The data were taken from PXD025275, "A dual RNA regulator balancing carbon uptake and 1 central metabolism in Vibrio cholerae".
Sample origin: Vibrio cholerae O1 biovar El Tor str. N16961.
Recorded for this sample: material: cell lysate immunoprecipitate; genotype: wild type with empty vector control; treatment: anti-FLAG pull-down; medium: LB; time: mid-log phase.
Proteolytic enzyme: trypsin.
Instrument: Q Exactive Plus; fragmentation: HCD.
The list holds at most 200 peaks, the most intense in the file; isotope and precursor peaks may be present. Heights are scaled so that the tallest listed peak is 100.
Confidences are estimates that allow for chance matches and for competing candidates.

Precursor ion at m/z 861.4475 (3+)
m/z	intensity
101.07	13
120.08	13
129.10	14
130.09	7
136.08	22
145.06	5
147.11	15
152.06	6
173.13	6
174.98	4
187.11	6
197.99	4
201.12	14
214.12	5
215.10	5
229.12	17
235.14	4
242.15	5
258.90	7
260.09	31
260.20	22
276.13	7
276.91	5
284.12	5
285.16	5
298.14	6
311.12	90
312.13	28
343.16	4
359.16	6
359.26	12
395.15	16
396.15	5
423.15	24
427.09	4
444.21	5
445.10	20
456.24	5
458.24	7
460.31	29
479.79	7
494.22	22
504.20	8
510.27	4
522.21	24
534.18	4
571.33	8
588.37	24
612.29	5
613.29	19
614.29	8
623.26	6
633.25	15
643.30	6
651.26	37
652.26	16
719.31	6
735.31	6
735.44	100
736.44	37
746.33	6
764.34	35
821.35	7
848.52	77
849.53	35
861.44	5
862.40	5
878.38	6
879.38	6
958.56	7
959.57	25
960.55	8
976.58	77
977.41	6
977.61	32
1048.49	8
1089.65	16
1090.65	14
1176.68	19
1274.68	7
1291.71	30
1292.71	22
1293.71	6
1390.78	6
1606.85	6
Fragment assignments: 101.07 [imm Q] | 120.08 [imm F] | 129.10 [y1-H2O] | 130.09 [y1-NH3] | 136.08 [imm Y] | 145.06 [b2] | 147.11 [y1] | 173.13 [int SI-CO] | 187.11 [int SV] | 201.12 [int SI] | 214.12 [int GGV] | 215.10 [int VD] | 242.15 [int IQ] | 260.09 [b3] | 260.20 [y2] | 276.13 [int FQ] | 285.16 [int GGVA] | 359.26 [y3] | 395.15 [a4] | 396.15 [a4+i] | 423.15 [b4] | 444.21 [int DSIQ] | 460.31 [y4] | 479.79 [y8-H2O²⁺] | 494.22 [a5] | 504.20 [b5-H2O] | 522.21 [b5] | 571.33 [y5-NH3] | 588.37 [y5] | 623.26 [a6] | 633.25 [b6-H2O] | 651.26 [b6] | 652.26 [b6+i] | 735.44 [y6] | 736.44 [y6+i] | 746.33 [b7-H2O] | 764.34 [b7] | 821.35 [b8] | 848.52 [y7] | 849.53 [y7+i] | 878.38 [b9] | 879.38 [b9+i] | 958.56 [y8-H2O] | 976.58 [y8] | 1048.49 [b11] | 1089.65 [y9] | 1090.65 [y9+i] | 1176.68 [y10] | 1274.68 [y11-NH3] | 1291.71 [y11] | 1292.71 [y11+i] | 1293.71 [y11+2i] | 1390.78 [y12]
Proposed peptide: SGDYVEIGGVAGSVDSIQIFQTVLK
Est. probability: 99%
Monoisotopic mass: 2581.3275 Da
Error: -2.7 ppm
Backbone bonds with an ion: 21 of 24
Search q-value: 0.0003
Protein: Small-conductance mechanosensitive channel (VC_0480, Q9KUN5)
Location: 138-162
Observed mass: 2581.321 Da
Stretches of unproven order: S1-G2, V10-A11, G12-S13